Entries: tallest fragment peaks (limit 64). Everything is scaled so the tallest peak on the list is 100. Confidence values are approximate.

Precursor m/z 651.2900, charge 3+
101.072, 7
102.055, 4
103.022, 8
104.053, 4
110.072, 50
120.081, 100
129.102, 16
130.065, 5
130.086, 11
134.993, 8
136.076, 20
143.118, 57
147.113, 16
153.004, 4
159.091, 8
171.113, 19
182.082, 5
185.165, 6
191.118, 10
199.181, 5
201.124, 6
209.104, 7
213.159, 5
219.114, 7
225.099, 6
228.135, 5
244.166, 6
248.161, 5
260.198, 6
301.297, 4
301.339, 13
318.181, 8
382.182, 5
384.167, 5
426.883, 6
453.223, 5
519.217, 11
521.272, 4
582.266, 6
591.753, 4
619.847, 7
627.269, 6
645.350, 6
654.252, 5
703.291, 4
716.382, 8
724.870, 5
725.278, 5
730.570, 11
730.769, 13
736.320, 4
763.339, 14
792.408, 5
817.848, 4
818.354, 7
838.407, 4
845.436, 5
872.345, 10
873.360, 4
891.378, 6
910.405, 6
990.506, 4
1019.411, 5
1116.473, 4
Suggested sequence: GLFAASHNEDFPFHAEY [moderate]
Measured neutral mass: 1950.848 Da
What each peak is:
- immonium E, 102.06
- immonium H, 110.07
- immonium F, 120.08
- immonium Y, 136.08
- a2, 143.12
- b2, 171.11
- y1, 182.08
- internal FA-CO, 191.12
- internal HA, 209.10
- internal FA, 219.11
- internal SH, 225.10
- b3, 318.18
- internal PFHA, 453.22
- y4, 519.22
- internal PFHAE, 582.27
- y11²⁺, 703.29
- y6, 763.34
- y14²⁺, 817.85
- y14²⁺ isotope, 818.35
- y15²⁺, 891.38
- y7, 910.41

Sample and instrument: Sample: Mus musculus. Sample details: strain: C57BL/10J; extract: SDS lysate, MED FASP LysC and trypsin digest. The digesting enzyme was trypsin. Instrument: Q Exactive HF (fragmentation by HCD).